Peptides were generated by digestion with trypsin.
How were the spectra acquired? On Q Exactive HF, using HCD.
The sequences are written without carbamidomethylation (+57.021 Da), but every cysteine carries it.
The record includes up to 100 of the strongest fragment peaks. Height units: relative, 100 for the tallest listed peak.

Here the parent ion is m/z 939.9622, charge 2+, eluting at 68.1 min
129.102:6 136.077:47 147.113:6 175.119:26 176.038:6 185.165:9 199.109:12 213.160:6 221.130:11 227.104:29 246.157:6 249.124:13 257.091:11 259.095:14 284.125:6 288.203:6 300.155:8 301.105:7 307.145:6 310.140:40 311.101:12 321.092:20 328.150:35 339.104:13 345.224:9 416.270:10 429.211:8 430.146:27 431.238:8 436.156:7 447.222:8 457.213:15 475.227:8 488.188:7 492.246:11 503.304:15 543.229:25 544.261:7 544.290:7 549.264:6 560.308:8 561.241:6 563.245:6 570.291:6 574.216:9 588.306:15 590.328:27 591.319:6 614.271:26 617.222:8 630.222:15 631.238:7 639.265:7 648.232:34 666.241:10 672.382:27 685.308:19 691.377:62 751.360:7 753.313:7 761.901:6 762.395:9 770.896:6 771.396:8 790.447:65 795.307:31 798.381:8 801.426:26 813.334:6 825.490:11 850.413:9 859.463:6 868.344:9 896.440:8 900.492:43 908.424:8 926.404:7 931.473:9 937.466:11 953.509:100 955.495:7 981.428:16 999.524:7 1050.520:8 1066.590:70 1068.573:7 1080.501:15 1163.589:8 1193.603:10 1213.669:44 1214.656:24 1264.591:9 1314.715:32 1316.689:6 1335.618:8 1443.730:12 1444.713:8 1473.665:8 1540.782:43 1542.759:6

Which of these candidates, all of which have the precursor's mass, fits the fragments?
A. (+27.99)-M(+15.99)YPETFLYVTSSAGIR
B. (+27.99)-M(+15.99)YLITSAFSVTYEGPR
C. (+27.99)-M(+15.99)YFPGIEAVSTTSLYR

A, sequence (+27.99)-M(+15.99)YPETFLYVTSSAGIR. Ion matches (b and y): 20 for A, 5 for B and 6 for C.

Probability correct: 0.85
Fragment matches: 175.119 y1, 288.203 y2, 345.224 y3, 416.270 y4, 503.304 y5, 590.328 y6, 691.377 y7, 790.447 y8, 953.509 y9, 1066.590 y10, 1213.669 y11, 1314.715 y12, 1443.730 y13, 1540.782 y14, 770.896 y14²⁺, 176.038 b1, 339.104 b2, 436.156 b3, 666.241 b5, 926.404 b7, 761.901 y14-H2O²⁺, 762.395 y14-NH3²⁺, 321.092 b2-H2O, 648.232 b5-H2O, 795.307 b6-H2O, 311.101 a2, 199.109 int(PE-CO), 221.130 int(TF-CO), 227.104 int(PE), 249.124 int(TF), 310.140 int(PET-H2O), 328.150 int(PET), 588.306 int(PETFL), 136.077 immonium Y, 771.396 y14²⁺ isotope